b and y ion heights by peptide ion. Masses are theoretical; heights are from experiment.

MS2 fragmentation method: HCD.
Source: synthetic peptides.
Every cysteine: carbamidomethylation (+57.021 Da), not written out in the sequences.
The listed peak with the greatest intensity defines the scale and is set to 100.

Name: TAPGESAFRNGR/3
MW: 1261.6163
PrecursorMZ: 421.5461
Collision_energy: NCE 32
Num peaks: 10
173.092 12 b2
175.119 9 y1
232.140 1 y2
346.183 3 y3
360.699 1 y6 2+
404.215 19 y7 2+
468.736 12 y8 2+
497.247 100 y9 2+
545.773 84 y10 2+
581.292 2 y11 2+

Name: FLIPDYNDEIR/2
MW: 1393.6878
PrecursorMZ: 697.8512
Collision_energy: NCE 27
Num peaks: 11
261.160 63 b2
288.203 2 y2
374.244 6 b3
417.246 2 y3
511.233 49 y8 2+
567.775 14 y9 2+
646.315 2 y5
809.379 8 y6
924.406 5 y7
1021.458 100 y8
1134.543 8 y9

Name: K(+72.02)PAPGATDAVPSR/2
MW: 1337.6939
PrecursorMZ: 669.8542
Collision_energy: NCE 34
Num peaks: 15
175.119 57 y1
298.176 20 b2
359.204 14 y3
369.213 88 b3
458.272 4 y4
485.751 40 y10 2+
521.270 8 y11 2+
529.309 20 y5
644.336 6 y6
745.384 9 y7
816.421 6 y8
873.442 18 y9
970.495 100 y10
1041.532 27 y11
1138.585 22 y12

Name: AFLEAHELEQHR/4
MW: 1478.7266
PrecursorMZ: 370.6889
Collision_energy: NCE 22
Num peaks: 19
175.119 6 y1
219.113 16 b2
220.622 3 y3 2+
312.178 8 y2
316.826 3 y7 3+
340.505 9 y8 3+
341.685 3 y5 2+
383.520 6 y9 3+
406.206 5 y6 2+
421.214 100 y10 3+
440.236 10 y3
470.237 18 y11 3+
474.736 30 y7 2+
510.254 65 y8 2+
569.279 10 y4
574.776 96 y9 2+
631.318 24 y10 2+
682.363 8 y5
811.406 10 y6

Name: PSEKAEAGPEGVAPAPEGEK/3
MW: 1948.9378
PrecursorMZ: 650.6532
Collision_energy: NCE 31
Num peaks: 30
147.113 1 y1
185.092 3 b2
314.135 3 b3
333.177 5 y3
364.185 27 y7 2+
385.688 2 b8 2+
399.703 9 y8 2+
434.214 5 b9 2+
442.230 3 b4
498.735 12 b10 2+
527.246 47 b11 2+
559.272 46 y5
576.780 11 b12 2+
590.796 4 y12 2+
612.299 5 b13 2+
630.309 10 y6
642.309 5 b6
713.346 9 b7
727.362 100 y7
770.368 16 b8
798.399 43 y8
883.434 1 y18 2+
897.468 5 y9
926.950 2 y19 2+
954.489 13 y10
996.463 4 b10
1053.485 15 b11
1083.532 3 y11
1152.553 5 b12
1223.590 4 b13